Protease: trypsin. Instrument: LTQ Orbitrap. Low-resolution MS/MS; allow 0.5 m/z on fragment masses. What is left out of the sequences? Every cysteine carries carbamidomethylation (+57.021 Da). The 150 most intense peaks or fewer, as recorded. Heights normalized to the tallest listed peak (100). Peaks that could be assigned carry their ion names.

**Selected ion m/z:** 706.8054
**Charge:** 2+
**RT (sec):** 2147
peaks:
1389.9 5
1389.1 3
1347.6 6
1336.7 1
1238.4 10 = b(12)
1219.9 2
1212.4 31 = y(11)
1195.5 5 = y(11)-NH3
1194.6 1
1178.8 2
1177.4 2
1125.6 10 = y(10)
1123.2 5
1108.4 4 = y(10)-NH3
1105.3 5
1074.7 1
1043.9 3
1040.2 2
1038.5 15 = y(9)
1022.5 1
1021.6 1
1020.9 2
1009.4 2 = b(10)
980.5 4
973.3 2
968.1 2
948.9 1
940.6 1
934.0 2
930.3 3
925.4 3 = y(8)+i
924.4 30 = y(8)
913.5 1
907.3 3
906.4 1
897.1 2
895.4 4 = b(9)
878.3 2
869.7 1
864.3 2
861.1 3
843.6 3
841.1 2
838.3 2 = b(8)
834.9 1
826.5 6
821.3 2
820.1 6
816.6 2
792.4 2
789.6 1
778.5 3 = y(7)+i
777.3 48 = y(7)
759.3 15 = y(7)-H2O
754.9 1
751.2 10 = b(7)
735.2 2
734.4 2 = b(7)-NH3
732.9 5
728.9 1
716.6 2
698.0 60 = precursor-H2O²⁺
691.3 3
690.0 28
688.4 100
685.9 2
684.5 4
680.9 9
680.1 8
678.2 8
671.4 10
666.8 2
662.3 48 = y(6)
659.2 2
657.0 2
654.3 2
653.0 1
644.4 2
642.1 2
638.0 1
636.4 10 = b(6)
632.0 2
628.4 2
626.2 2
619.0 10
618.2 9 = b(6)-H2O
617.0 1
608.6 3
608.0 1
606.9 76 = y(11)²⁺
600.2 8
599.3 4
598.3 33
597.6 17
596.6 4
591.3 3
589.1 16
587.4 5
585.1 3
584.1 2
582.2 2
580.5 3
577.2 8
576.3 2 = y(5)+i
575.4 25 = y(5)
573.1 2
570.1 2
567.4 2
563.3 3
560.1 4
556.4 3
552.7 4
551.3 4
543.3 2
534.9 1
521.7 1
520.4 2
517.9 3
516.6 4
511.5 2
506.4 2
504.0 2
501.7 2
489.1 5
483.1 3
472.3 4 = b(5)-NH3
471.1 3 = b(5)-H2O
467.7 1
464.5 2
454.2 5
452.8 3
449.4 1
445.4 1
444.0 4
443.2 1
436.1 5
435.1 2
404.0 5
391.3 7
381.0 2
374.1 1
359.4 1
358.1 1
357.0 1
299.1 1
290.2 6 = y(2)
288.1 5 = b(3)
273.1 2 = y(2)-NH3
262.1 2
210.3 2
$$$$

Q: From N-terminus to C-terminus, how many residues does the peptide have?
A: The peptide has 13 residues.

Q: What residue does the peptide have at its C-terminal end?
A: Residue: arginine (R).

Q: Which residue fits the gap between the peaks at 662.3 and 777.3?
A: They sit 115.0 apart, and that matches aspartate (D) (residue mass 115.0).

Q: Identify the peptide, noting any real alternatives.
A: SISSNFDSGNNDR (99%)

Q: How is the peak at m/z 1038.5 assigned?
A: The signal at m/z 1038.5 corresponds to y(9), namely the last 9 residues (NFDSGNNDR), charge 1+.